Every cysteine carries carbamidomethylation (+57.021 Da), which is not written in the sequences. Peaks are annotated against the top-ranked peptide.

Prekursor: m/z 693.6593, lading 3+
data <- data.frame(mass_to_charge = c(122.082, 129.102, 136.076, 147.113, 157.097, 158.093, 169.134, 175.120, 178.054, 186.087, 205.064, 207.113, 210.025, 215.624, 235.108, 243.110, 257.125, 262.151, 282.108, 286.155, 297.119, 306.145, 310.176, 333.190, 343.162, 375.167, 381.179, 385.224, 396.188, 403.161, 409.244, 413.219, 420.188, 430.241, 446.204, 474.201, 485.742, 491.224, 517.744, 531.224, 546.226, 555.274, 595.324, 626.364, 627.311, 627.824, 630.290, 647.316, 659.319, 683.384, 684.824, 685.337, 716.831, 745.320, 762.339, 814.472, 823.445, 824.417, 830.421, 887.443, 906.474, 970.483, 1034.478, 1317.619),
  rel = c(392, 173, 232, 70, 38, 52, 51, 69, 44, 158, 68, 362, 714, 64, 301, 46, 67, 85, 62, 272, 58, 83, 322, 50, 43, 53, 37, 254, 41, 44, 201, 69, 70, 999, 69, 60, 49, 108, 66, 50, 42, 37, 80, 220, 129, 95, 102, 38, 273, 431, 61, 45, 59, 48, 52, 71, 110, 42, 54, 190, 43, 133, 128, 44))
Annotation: 129.102 internal GV-28, 136.076 imm Y, 157.097 internal GV, 158.093 y1-17, 175.120 y1, 186.087 internal AN, 205.064 internal M(+15.99)G, 207.113 a2, 215.624 y4(2+), 235.108 b2, 243.110 internal NAG, 257.125 internal ANA, 262.151 y2, 306.145 b3, 333.190 y3, 343.162 internal AGVD, 403.161 b4-17, 413.219 y4-17, 420.188 b4, 430.241 y4, 474.201 b5-17, 485.742 y10-64(2+), 491.224 b5, 517.744 y10(2+), 531.224 b6-17, 626.364 y6, 630.290 b7-17, 647.316 b7, 659.319 y13(2+), 683.384 y7, 716.831 y14(2+), 745.320 b8-17, 762.339 b8, 823.445 y9-64, 830.421 y8, 887.443 y9, 970.483 y10-64, 1034.478 y10, 1317.619 y13
Proposed sequence: AYANAGVDPSVM(+15.99)GM(+15.99)GPVPASR
Match confidence: 0.99
Modifications: oxidation on M12 and oxidation on M14
Mass error: -0.0 ppm
Intensity explained: 62%
Taxon: Burkholderia thailandensis

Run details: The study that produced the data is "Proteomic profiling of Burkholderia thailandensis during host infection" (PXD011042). Species listed for the study: Homo sapiens and Burkholderia thailandensis. The study applies BONCAT labelling (azidonorleucine incorporated through an engineered methionyl-tRNA synthetase, then biotin click chemistry and streptavidin enrichment) to Burkholderia thailandensis. It profiles the bacterial proteome during infection of A549 human lung epithelial cells and compares it with bacterial monoculture in LB. Input lysates and enriched eluates were analysed, with three biological replicates per condition for the quantitative comparison. Sample conditions: extract: total lysate (input); fraction: gel band 9. Enzyme used for proteolysis: trypsin. Spectra were acquired on Q Exactive.